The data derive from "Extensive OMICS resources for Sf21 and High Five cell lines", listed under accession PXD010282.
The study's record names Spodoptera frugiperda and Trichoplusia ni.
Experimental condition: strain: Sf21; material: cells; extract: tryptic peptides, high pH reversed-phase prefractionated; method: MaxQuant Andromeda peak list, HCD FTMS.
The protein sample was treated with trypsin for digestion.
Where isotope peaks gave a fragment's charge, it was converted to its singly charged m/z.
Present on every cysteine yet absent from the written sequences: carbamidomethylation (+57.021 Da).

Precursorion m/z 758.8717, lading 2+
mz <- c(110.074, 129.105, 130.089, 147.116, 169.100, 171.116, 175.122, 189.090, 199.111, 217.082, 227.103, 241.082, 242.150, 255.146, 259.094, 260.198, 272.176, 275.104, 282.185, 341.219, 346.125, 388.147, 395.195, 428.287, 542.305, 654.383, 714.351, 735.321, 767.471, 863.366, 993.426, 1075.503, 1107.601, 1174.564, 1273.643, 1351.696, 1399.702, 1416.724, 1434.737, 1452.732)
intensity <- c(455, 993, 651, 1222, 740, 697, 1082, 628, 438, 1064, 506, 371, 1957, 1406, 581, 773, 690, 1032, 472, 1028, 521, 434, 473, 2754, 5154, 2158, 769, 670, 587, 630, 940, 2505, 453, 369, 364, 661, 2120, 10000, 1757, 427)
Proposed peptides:
1. TPM(+15.99)M(+15.99)EQLPEPAIK, firm
PTMs: oxidation on M3 and oxidation on M4 | Formula: C65H109N15O22S2 | Calculated mass: 1515.7313 Da | Matched intensity: 21% | Bonds covered: 6 of 12 | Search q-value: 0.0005 | Precursor neutral mass: 1515.729 Da
Matched peaks: [(147.116, "y1"), (171.116, "a2"), (199.111, "b2"), (260.198, "y2"), (428.287, "y4"), (654.383, "y6"), (767.471, "y7"), (863.366, "b7"), (1107.601, "y10-CH4SO"), (1351.696, "y12-CH4SO")]